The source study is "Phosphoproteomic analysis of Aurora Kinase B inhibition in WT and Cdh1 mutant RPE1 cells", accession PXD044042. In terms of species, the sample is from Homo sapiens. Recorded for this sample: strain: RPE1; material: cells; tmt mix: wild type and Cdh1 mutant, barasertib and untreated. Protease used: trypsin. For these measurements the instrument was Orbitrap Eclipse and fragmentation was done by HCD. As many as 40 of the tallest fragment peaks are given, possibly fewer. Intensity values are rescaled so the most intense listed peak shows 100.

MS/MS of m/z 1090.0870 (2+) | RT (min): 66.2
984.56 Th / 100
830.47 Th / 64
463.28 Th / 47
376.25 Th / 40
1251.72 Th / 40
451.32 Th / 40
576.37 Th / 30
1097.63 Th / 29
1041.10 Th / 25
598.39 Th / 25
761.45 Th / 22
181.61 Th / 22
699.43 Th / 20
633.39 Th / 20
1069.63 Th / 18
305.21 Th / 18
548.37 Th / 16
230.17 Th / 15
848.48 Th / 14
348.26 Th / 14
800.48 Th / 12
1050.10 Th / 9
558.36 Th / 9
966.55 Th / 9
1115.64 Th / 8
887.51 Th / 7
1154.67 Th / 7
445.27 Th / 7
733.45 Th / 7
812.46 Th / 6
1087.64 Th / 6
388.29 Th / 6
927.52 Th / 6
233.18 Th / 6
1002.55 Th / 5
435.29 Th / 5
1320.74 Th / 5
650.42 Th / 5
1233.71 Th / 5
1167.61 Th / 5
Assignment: (tmtpro)-ASIGQS(ph)PGLPSTTFK(tmtpro)
Probability: 0.99
Formula: C82[13C]14H158N19[15N]4O31P
Error: +0.5 ppm
From protein: Regulation of nuclear pre-mRNA domain-containing protein 2 (RPRD2, Q5VT52)
Stretches of unproven order: G8-L9
Fragment matches:
- 305.21: cleaved tag
- 348.26: a_1
- 376.25: b_1
- 435.29: a_2
- 445.27: b_2-H2O
- 451.32: y_1
- 463.28: b_2
- 548.37: a_3
- 558.36: b_3-H2O
- 576.37: b_3
- 598.39: y_2
- 633.39: b_4
- 699.43: y_3
- 733.45: a_5
- 761.45: b_5
- 800.48: y_4
- 830.47: b_6-H3PO4
- 887.51: y_5
- 927.52: b_7-H3PO4
- 966.55: y_6-H2O
- 984.56: y_6
- 1041.10: precursor-H3PO4^2+
- 1097.63: b_9-H3PO4
- 1154.67: y_8
- 1233.71: y_9-H2O
- 1251.72: y_9
- 1320.74: y_10-H3PO4